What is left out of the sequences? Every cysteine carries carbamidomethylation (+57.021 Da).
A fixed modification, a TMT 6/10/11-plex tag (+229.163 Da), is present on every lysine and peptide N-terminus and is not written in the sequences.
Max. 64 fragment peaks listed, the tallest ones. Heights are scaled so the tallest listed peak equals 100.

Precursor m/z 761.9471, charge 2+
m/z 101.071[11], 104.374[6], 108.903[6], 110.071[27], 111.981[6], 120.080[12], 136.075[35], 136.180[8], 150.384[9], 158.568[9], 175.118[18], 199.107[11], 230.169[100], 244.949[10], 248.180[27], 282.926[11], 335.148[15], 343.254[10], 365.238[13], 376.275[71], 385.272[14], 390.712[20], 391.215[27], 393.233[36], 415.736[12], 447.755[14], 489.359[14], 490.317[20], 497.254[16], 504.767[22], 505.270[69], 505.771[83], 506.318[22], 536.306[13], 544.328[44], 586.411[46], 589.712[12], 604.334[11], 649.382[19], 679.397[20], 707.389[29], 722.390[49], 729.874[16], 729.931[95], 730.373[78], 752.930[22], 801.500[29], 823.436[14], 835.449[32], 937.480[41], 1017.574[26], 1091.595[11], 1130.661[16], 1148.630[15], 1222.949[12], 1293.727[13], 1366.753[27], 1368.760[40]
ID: YITDTNPLK
Confidence: almost certain, 99%
Also possible: none
Modifications: only the fixed ones; Monoisotopic mass: 1521.8808 Da; Error: -0.8 ppm; Bonds covered: 7 of 8; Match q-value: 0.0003; Protein's organism: Felis catus; Stretches of unproven order: T3-D4
Matched peaks: 376.275 is y(1) +K; 489.359 is y(2) +L; 586.411 is y(3) +P; 801.500 is y(5) +TN; 1017.574 is y(7) +TD; 1130.661 is y(8) +I; 393.233 is b(1) +Y; 506.318 is b(2) +I; 722.390 is b(4) +TD; 823.436 is b(5) +T; 937.480 is b(6) +N; 365.238 is a(1); 136.075 is imm Y; 230.169 is cleaved tag

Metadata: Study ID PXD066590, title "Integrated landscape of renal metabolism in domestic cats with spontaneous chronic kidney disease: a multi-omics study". The sample under study is from Felis catus. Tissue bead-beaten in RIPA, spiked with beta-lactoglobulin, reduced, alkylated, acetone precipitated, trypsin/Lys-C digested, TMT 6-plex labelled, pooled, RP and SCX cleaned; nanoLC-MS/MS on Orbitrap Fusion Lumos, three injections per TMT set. Proteins were digested with trypsin. Which instrument? Orbitrap Fusion Lumos.